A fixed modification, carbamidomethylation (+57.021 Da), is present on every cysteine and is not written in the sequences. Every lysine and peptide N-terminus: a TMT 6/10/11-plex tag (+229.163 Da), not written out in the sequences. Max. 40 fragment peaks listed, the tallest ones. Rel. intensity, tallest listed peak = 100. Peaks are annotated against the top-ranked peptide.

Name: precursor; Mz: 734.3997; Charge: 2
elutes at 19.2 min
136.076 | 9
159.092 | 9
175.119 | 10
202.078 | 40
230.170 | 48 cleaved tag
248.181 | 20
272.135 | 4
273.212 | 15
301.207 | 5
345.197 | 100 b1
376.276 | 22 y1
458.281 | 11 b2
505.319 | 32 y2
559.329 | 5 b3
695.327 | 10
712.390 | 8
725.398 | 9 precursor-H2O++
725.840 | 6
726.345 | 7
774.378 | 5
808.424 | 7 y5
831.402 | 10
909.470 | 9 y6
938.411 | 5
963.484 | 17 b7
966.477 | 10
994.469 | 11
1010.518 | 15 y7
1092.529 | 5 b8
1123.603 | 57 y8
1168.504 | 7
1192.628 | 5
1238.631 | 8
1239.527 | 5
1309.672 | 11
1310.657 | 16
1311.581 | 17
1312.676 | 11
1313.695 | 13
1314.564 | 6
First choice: N[Deamidated]ITTSTDEK (confidence 99%)
Chemical formula: C56[13C]8H108N12[15N]2O24 | Calculated monoisotopic mass: 1466.7870 Da | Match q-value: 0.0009

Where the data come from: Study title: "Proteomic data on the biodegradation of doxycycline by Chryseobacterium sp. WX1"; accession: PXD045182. Species: Chryseobacterium sp. P567. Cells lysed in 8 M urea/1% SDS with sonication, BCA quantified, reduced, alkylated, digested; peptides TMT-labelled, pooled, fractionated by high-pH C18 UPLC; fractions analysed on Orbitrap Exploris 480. The sample: strain: WX1; material: cells; time: 24 h; medium: doxycycline degradation medium. Peptides were generated by digestion with trypsin. Instrument: Orbitrap Exploris 480; fragmentation: HCD.